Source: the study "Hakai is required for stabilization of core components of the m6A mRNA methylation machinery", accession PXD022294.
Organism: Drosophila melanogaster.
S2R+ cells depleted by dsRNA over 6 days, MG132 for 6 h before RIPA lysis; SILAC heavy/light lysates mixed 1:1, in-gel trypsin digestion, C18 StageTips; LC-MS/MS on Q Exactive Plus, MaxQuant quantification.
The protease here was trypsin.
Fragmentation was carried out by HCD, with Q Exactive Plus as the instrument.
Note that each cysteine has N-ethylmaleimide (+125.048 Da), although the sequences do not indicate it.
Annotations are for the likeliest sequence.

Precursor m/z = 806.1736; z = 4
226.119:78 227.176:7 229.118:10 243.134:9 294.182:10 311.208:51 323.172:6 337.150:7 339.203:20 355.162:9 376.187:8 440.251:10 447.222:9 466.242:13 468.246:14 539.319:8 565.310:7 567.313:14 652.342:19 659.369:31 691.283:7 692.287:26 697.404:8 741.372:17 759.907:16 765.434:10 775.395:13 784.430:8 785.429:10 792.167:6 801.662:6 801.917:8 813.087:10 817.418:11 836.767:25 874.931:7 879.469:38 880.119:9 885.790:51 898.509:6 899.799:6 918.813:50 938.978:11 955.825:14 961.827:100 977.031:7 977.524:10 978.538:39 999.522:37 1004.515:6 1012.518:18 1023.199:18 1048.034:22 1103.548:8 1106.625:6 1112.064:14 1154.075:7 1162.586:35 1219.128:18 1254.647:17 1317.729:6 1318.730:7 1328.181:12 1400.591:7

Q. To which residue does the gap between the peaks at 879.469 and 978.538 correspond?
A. The separation is 99.069, consistent with valine (V) at residue mass 99.068.

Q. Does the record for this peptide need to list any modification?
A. No, there is none to report.

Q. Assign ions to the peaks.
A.
466.242: y4
565.310: y5
652.342: y6
765.434: y7
879.469: y8
978.538: y9
1106.625: y10
1317.729: y12
659.369: y12(2+)
759.907: y14(2+)
817.418: y15(2+)
874.931: y16(2+)
938.978: y17(2+)
1012.518: y18(2+)
1048.034: y19(2+)
1112.064: y20(2+)
1162.586: y21(2+)
775.395: y21(3+)
1219.128: y22(2+)
813.087: y22(3+)
1254.647: y23(2+)
836.767: y23(3+)
1328.181: y24(2+)
885.790: y24(3+)
918.813: y25(3+)
961.827: y26(3+)
999.522: y27(3+)
1023.199: y28(3+)
226.119: b3
339.203: b4
468.246: b5
567.313: b6
898.509: b9
1103.548: y20-NH3(2+)
1154.075: y21-NH3(2+)
311.208: a4
440.251: a5
539.319: a6
801.662: prec-H2O(4+)
801.917: prec-NH3(4+)
229.118: internal EV
243.134: internal IE
376.187: internal EVF
447.222: internal EVFA
1318.730: y12 13C

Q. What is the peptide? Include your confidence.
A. GPAIEVFALTQAFKDDSNPNKVNLSVGAYR [secure]

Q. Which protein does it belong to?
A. Aspartate aminotransferase, cytoplasmic (Got1, Q8IHB4), residues 42 to 71.